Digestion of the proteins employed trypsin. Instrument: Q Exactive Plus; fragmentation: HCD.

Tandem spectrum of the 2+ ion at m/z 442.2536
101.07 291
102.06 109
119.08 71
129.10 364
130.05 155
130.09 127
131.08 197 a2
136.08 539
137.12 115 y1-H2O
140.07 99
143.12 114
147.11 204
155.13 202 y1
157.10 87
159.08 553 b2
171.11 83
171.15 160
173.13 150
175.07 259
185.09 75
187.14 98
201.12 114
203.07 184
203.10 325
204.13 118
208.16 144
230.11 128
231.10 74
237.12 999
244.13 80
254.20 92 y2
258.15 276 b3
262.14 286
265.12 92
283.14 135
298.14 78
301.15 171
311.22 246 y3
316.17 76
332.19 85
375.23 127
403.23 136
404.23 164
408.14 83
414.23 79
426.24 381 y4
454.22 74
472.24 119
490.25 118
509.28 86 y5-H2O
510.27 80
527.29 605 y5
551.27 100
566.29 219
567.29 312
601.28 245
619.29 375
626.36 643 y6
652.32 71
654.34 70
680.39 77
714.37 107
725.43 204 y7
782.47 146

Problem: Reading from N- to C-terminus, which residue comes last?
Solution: The residue is lysine (K).

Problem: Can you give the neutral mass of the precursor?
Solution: Subtract 1.00728 from the m/z and multiply the result by 2: 882.493 Da.

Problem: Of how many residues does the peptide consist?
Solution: The peptide is 9 residues long.

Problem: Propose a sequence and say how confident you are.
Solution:
1) TGVVTDGVK(+8) | 0.99